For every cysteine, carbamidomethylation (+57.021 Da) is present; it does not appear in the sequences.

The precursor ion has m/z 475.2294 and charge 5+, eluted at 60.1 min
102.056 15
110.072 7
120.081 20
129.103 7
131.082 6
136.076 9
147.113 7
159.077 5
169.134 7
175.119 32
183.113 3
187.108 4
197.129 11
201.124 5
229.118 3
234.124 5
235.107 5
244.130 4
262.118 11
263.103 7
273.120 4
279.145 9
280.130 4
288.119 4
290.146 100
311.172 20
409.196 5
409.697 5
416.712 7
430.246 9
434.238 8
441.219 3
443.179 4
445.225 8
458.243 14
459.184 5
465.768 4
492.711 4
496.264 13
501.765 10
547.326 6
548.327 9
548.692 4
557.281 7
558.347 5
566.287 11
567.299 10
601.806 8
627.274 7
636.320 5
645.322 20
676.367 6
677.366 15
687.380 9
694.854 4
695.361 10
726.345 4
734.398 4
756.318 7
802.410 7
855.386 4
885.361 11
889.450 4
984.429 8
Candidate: VPREEDEEVSAELGHQAPSHR
Match probability: 0.99
PTMs: none; Molecular formula: C98H154N32O37; Matched intensity: 37%; Cleavages seen: 14 of 20; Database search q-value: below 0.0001; Protein's organism: Homo sapiens
Marked peaks:
102.056 15 immonium E
110.072 7 immonium H
120.081 20 unassigned
129.103 7 unassigned
131.082 6 unassigned
136.076 9 unassigned
147.113 7 unassigned
159.077 5 unassigned
169.134 7 a2
175.119 32 y1
183.113 3 unassigned
187.108 4 unassigned
197.129 11 b2
201.124 5 unassigned
229.118 3 unassigned
234.124 5 unassigned
235.107 5 unassigned
244.130 4 unassigned
262.118 11 unassigned
263.103 7 unassigned
273.120 4 unassigned
279.145 9 unassigned
280.130 4 unassigned
288.119 4 internal-SAE
290.146 100 unassigned
311.172 20 unassigned
409.196 5 unassigned
409.697 5 unassigned
416.712 7 y7²⁺
430.246 9 unassigned
434.238 8 unassigned
441.219 3 unassigned
443.179 4 unassigned
445.225 8 y8²⁺
458.243 14 unassigned
459.184 5 unassigned
465.768 4 unassigned
492.711 4 unassigned
496.264 13 y4
501.765 10 y9²⁺
547.326 6 unassigned
548.327 9 unassigned
548.692 4 unassigned
557.281 7 y10-H2O²⁺
558.347 5 unassigned
566.287 11 y10²⁺
567.299 10 y5
601.806 8 y11²⁺
627.274 7 internal-PREED
636.320 5 y12-H2O²⁺
645.322 20 y12²⁺
676.367 6 unassigned
677.366 15 unassigned
687.380 9 unassigned
694.854 4 y13²⁺
695.361 10 y6
726.345 4 b6
734.398 4 unassigned
756.318 7 internal-PREEDE
802.410 7 unassigned
855.386 4 b7
885.361 11 unassigned
889.450 4 unassigned
984.429 8 b8

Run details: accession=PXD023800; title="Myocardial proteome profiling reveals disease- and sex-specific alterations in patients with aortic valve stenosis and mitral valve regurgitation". The origin of the sample is Homo sapiens. Recorded for this sample: run type: pooled QC; method: Q Exactive HF-X, label-free data-dependent acquisition, unfractionated. The protease here was trypsin. Frag. method: HCD.